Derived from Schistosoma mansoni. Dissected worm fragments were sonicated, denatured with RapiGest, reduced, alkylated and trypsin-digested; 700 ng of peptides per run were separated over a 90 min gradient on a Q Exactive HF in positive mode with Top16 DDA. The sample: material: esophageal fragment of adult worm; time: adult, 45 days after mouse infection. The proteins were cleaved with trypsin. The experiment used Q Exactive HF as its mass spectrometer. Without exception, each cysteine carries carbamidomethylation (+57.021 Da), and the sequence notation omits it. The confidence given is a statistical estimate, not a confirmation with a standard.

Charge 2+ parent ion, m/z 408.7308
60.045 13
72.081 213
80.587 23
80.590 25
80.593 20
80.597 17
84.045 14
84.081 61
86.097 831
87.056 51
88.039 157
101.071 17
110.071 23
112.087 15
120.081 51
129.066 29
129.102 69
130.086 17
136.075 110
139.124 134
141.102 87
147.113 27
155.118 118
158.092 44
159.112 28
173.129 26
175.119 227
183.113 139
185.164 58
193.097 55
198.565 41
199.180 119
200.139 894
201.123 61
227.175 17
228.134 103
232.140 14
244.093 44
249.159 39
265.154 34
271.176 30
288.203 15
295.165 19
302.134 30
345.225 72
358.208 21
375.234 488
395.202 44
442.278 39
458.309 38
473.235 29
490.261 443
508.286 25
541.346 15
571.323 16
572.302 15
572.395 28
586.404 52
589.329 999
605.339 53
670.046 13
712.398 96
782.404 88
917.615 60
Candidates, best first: {"NIVDSLR": "possible, 50%", "NLVDSLR": "possible, 50%"}
Leucine and isoleucine cannot be told apart here.
Precursor neutral mass: 815.447 Da
Fragment annotation for the leading candidate: 60.045 (Imm-S) | 72.081 (Imm-V) | 86.097 (Imm-L/I) | 87.056 (a1) | 88.039 (Imm-D) | 112.087 (Imm-R-NH3) | 158.092 (y1-NH3) | 173.129 (int. SL-CO) | 175.119 (y1) | 183.113 (int. SL-H2O) | 200.139 (a2) | 201.123 (int. SL) | 228.134 (b2) | 271.176 (y2-NH3) | 288.203 (y2) | 295.165 (y5²⁺) | 302.134 (int. VDS) | 358.208 (y3-NH3) | 375.234 (y3) | 473.235 (y4-NH3) | 490.261 (y4) | 571.323 (y5-H2O) | 572.302 (y5-NH3) | 589.329 (y5)